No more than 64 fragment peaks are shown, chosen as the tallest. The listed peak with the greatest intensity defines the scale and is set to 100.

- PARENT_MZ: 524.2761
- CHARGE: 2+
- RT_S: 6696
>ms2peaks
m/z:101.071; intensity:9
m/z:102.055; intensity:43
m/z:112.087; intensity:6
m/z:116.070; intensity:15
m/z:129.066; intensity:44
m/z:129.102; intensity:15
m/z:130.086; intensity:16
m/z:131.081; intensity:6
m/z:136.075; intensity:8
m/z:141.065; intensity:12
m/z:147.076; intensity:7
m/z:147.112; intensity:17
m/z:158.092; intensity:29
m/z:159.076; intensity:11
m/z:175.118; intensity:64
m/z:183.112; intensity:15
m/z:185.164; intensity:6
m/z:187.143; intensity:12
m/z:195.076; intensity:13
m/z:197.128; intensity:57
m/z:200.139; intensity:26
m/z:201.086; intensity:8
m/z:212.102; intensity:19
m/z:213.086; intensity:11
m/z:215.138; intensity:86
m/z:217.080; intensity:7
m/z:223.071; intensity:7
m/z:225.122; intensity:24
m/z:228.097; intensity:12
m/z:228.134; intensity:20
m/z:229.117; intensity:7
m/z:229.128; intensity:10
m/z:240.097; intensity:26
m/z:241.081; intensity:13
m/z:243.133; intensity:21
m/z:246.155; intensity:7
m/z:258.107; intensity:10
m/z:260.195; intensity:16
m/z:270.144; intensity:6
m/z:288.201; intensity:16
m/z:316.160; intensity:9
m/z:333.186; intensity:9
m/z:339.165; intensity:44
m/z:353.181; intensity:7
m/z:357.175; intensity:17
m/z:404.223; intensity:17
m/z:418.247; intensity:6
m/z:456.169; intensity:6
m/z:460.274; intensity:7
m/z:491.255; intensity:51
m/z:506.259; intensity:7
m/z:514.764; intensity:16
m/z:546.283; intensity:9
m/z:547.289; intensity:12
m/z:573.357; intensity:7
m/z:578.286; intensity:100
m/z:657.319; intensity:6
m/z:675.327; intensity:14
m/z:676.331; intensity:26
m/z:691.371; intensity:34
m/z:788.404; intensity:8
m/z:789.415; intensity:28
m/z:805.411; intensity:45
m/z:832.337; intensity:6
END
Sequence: ELNLSSASAR (99%)
Precursor mass error: +1.9 ppm | Matched intensity: 55% | Cleavages seen: 8 of 9 | Protein match: Bm2291 (Bm2291, A0A0H5SDM0) | Protein's organism: Brugia malayi | Neutral mass: 1046.538 Da
Assignments: a1 = 102.06; immonium R-NH3 = 112.09; int. SA-CO = 131.08; int. SA-H2O = 141.07; y1-NH3 = 158.09; int. SA = 159.08; y1 = 175.12; int. LN-CO = 200.14; a2 = 215.14; b2-H2O = 225.12; int. LN = 228.13; y2-NH3 = 229.13; b2 = 243.13; y2 = 246.16; y3-NH3 = 316.16; y3 = 333.19; b3-H2O = 339.17; b3 = 357.18; y4 = 404.22; y5 = 491.26; y6 = 578.29; y7 = 691.37; y8 = 805.41

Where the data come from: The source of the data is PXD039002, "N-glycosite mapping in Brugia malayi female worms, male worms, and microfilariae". Source organism: Brugia malayi. Experimental condition: material: whole worms; time: adult male; treatment: PNGase F deglycosylation in 18O water; extract: total tryptic peptides (no enrichment). Protein digestion was performed with trypsin. Mass spectrometer used: Q Exactive.